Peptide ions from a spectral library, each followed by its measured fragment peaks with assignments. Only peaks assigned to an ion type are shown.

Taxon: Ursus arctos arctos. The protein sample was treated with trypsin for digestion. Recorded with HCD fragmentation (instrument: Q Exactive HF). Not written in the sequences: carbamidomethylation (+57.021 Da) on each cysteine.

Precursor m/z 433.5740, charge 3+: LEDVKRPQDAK
102.055 151 immonium E
129.102 999 y1-H2O
130.087 456 y1-NH3
147.113 564 y1
201.124 30 y2-NH3
215.139 139 a2
218.150 175 y2
243.134 76 b2
358.162 34 b3
471.283 61 y8++
528.794 75 y9++
584.310 62 y10-H2O++
593.314 92 y10++
How sure: almost certain, 99%